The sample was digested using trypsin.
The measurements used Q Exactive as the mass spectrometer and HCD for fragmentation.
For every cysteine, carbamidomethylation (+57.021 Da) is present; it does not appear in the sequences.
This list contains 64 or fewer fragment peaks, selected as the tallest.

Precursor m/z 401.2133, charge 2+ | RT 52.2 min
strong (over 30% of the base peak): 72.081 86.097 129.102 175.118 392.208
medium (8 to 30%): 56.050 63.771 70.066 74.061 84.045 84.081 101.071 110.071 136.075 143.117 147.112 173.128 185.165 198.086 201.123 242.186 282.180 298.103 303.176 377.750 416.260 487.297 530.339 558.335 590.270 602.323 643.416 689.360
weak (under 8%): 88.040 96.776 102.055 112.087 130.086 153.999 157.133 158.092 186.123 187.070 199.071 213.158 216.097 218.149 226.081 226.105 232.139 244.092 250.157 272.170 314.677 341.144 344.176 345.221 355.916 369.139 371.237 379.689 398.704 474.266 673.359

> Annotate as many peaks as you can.
175.12: y1 +R | 303.18: y2 +Q | 416.26: y3 +L | 487.30: y4 +A | 558.34: y5 +A | 673.36: y6 +D | 244.09: b2 +QD | 158.09: y1-17 | 226.08: b2-18 | 298.10: b3-17 | 369.14: b4-17 | 101.07: a1 | 216.10: a2 | 392.21: p-18^2 | 84.05: immonium Q-17 | 86.10: immonium L/I | 88.04: immonium D | 112.09: immonium R-17

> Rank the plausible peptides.
#1 QDAALQR (firm)

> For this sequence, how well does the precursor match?
The error is -2.5 ppm relative to the theoretical m/z of 401.2143.

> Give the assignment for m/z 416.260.
Peak m/z 416.260 -> y3: the last 3 residues (LQR), charge 1+.

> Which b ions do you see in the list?
b2.

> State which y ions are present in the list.
y1, y2, y3, y4, y5 and y6.